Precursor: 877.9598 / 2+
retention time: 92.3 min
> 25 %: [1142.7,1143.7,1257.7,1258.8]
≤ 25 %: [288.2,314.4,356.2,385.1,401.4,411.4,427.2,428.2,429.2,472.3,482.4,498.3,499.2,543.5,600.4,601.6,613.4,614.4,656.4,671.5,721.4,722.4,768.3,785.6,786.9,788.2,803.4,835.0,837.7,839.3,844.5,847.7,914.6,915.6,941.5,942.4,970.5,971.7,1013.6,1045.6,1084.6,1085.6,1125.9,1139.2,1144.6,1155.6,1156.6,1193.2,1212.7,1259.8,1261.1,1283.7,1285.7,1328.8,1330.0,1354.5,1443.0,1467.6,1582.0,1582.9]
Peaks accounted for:
- 288.2: y2
- 401.4: y3
- 472.3: y4
- 543.5: y5
- 600.4: y6
- 671.5: y7
- 785.6: y8
- 914.6: y9
- 1045.6: y10
- 1142.7: y11
- 1257.7: y12
- 1328.8: y13
- 498.3: b5
- 613.4: b6
- 970.5: b9
- 1084.6: b10
- 1155.6: b11
- 1212.7: b12
- 1283.7: b13
- 499.2: b5 M+1
- 601.6: y6 M+1
- 614.4: b6 M+1
- 915.6: y9 M+1
- 971.7: b9 M+1
- 1143.7: y11 M+1
- 1156.6: b11 M+1
- 1258.8: y12 M+1
- 1330.0: y13 M+1
Possible peptides:
1. AIELADPMENAGAALIR | very strong, 99%
Modified residues: none
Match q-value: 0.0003
Observed mass: 1753.905 Da
Stretches of unproven order: A1-L4, I16-R17

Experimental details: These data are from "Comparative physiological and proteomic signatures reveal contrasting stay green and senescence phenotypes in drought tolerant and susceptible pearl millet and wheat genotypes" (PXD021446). Species listed for the study: Triticum aestivum and [Pennisetum] glaucum subsp. monodii. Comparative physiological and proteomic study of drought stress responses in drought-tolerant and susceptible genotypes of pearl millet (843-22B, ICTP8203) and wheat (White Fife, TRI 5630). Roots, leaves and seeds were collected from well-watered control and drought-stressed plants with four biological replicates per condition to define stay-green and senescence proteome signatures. Sample details: extract: total protein, SDS-PAGE pre-fractionated, in-gel tryptic digest. The proteins underwent trypsin digestion. Fragment spectra were generated by CID and measured on LTQ Orbitrap Elite. Fragment tolerance: 0.5 m/z.